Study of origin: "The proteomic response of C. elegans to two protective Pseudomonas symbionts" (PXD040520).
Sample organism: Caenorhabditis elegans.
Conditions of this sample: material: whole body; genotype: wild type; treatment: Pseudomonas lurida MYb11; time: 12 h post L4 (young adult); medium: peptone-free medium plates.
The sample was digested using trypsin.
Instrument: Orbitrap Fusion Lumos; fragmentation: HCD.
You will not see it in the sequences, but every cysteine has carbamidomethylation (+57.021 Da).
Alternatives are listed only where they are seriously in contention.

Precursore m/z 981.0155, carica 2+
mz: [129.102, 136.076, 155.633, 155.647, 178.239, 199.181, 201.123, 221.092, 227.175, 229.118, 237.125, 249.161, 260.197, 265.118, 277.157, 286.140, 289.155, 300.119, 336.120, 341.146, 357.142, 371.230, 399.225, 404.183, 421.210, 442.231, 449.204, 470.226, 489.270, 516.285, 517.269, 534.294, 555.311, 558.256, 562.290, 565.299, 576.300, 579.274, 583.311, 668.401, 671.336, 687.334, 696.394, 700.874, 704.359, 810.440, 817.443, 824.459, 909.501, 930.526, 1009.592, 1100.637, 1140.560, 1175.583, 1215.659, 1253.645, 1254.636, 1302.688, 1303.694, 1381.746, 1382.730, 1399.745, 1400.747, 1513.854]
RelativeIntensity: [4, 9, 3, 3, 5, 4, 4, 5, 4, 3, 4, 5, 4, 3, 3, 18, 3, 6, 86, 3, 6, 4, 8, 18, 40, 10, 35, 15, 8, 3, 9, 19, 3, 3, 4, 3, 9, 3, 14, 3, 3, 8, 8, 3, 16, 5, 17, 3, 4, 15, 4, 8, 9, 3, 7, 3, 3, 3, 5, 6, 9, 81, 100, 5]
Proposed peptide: YGDLIPSDGIIIQSNDLK 99%
Modified residues: none
Chemical formula: C87H141N21O30
Precursor mass error: +0.6 ppm
Matched intensity: 80%
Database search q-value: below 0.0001
Source protein: Calcium-transporting ATPase (mca-3, O76832)
Location: 190-207
Taxon: Caenorhabditis elegans
Neutral mass: 1960.016 Da
Fragment ions: 260.197: y2 | 489.270: y4 | 576.300: y5 | 704.359: y6 | 817.443: y7 | 930.526: y8 | 1100.637: y10 | 1215.659: y11 | 1302.688: y12 | 1399.745: y13 | 221.092: b2 | 336.120: b3 | 449.204: b4 | 562.290: b5 | 129.102: y1-H2O | 687.334: y6-NH3 | 1381.746: y13-H2O | 1382.730: y13-NH3 | 421.210: a4 | 534.294: a5 | 199.181: internal LI-CO | 201.123: internal DL-CO | 227.175: internal LI | 229.118: internal DL | 286.140: internal GDL | 300.119: internal PSD | 357.142: internal PSDG | 399.225: internal GDLI | 470.226: internal PSDGI | 583.311: internal PSDGII | 136.076: immonium Y | 1303.694: y12 13C | 1400.747: y13 13C